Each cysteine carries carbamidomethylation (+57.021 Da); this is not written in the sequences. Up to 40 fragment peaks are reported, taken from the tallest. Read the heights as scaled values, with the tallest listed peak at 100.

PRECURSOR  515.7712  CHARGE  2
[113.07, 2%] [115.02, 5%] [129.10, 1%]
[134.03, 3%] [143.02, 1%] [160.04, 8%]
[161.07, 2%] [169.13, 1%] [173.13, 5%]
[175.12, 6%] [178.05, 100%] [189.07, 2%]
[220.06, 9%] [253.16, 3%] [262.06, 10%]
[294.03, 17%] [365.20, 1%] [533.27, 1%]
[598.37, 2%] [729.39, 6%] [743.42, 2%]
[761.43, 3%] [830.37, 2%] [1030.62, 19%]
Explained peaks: 161.07 (a2+), 175.12 (y1+), 189.07 (b2+), 365.20 (y6++), 533.27 (y4+), 729.39 (y6+)
Peptide: GMLPVQTER (90%)
Calculated monoisotopic mass: 1029.5277 Da | Precursor error: +0.1 ppm | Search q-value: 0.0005 | Residues whose order the peaks leave open: G1-M2, P4-V5, Q6-E8

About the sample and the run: Protease used: trypsin. Which instrument? Orbitrap Fusion. Fragments with a clear isotope pattern were recalculated as singly charged ions.